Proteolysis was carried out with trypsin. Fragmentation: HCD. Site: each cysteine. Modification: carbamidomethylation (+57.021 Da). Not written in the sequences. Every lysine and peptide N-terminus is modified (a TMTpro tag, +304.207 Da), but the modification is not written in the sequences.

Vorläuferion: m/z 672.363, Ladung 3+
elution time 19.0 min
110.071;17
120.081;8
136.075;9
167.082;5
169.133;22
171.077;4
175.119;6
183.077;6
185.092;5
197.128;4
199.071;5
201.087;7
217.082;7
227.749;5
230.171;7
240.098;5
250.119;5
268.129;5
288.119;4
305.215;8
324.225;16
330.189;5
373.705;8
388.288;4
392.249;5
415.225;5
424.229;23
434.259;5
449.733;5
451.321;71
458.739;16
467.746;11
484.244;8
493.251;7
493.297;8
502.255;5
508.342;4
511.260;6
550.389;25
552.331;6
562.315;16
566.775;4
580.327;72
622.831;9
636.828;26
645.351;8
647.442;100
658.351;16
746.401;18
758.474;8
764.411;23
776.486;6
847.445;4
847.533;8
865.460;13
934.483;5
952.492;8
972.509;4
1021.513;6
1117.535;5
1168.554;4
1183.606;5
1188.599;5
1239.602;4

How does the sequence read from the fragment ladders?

Precursor neutral mass is 2014.067 Da (m/z 672.363, charge state 3+).

y-ion ladder, read starting at the C-terminus, from H2O plus a proton (19.018):
y1 451.321: +432.303 = K(+304.21)
y2 550.389: +99.068 = V
y3 647.442: +97.053 = P
y4 776.486: +129.044 = E
Going from the last y ion to the whole peptide (MH+): 1238.59 = an unassigned stretch

b series (read from the N-terminus; start 1.007, a proton):
b1 392.249: +391.242 = S with the terminal +304.21
b2 493.297: +101.048 = T
b3 580.327: +87.030 = S
b5 764.411: +184.084 = a gap that fits P + S (order open)
b6 865.460: +101.049 = T
b7 952.492: +87.032 = S
b? 1239.602: +287.110 = a gap that fits T + W (order open)

What the steps support is STS[gap 184.084]TS[gap 287.110]EPVK; they leave the rest open.

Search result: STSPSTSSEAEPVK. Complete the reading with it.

The gap of 184.084 is PS, calculated 184.085.
The gap of 287.110 is SEA, calculated 287.112.
Whole peptide: calculated 2014.072 Da, measured 2014.067.

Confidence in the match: 99%
Assignments:
  167.082 int(SP-18)
  169.133 int(PV-28)
  183.077 int(EA-18)
  185.092 int(SP)
  197.128 int(PV)
  199.071 int(SE-18)
  201.087 int(EA)
  217.082 int(SE)
  288.119 int(SEA)
  305.215 tag ion
  324.225 y3^2+
  392.249 b1
  451.321 y1
  493.297 b2
  550.389 y2
  552.331 a3
  562.315 b3-18
  580.327 b3
  647.442 y3
  746.401 b5-18
  758.474 y4-18
  764.411 b5
  776.486 y4
  847.445 b6-18
  865.460 b6
  934.483 b7-18
  952.492 b7
  1021.513 b8-18
  1239.602 b10